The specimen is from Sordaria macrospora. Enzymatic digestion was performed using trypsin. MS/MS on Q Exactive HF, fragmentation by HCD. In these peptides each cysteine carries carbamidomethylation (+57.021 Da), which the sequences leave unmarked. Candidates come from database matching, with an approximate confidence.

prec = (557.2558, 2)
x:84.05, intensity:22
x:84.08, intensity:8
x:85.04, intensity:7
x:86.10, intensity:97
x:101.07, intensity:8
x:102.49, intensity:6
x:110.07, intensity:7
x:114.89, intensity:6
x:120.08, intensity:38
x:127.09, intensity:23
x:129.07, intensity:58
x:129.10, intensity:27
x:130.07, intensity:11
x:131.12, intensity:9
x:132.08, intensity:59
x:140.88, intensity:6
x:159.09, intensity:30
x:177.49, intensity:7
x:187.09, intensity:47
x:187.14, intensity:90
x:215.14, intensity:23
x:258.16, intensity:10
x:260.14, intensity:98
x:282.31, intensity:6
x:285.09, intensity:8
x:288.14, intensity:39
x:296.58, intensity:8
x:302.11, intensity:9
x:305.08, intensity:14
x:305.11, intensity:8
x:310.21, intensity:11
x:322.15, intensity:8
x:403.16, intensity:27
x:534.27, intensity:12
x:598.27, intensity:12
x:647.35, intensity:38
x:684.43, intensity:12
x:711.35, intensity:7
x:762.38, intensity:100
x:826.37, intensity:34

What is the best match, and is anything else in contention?
TWDLFEM[Oxidation]R (confidence 0.98)

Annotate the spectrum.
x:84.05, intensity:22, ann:immonium E-H2O
x:84.08, intensity:8, ann:?
x:85.04, intensity:7, ann:?
x:86.10, intensity:97, ann:immonium L/I
x:101.07, intensity:8, ann:?
x:102.49, intensity:6, ann:?
x:110.07, intensity:7, ann:?
x:114.89, intensity:6, ann:?
x:120.08, intensity:38, ann:immonium F
x:127.09, intensity:23, ann:?
x:129.07, intensity:58, ann:?
x:129.10, intensity:27, ann:?
x:130.07, intensity:11, ann:?
x:131.12, intensity:9, ann:?
x:132.08, intensity:59, ann:?
x:140.88, intensity:6, ann:?
x:159.09, intensity:30, ann:immonium W
x:177.49, intensity:7, ann:?
x:187.09, intensity:47, ann:?
x:187.14, intensity:90, ann:?
x:215.14, intensity:23, ann:?
x:258.16, intensity:10, ann:y2-CH4SO
x:260.14, intensity:98, ann:a2
x:282.31, intensity:6, ann:?
x:285.09, intensity:8, ann:?
x:288.14, intensity:39, ann:b2
x:296.58, intensity:8, ann:?
x:302.11, intensity:9, ann:?
x:305.08, intensity:14, ann:?
x:305.11, intensity:8, ann:?
x:310.21, intensity:11, ann:?
x:322.15, intensity:8, ann:y2
x:403.16, intensity:27, ann:b3
x:534.27, intensity:12, ann:y4-CH4SO
x:598.27, intensity:12, ann:y4
x:647.35, intensity:38, ann:y5-CH4SO
x:684.43, intensity:12, ann:?
x:711.35, intensity:7, ann:y5
x:762.38, intensity:100, ann:y6-CH4SO
x:826.37, intensity:34, ann:y6

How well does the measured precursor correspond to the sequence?
The deviation from the calculated m/z of 557.2553 is +0.9 ppm.

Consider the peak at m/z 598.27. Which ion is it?
m/z 598.27 is identified as y4, representing the last 4 residues (FEMR), charge 1+.

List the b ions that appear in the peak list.
b2 and b3.

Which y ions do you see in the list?
y2, y4, y5 and y6.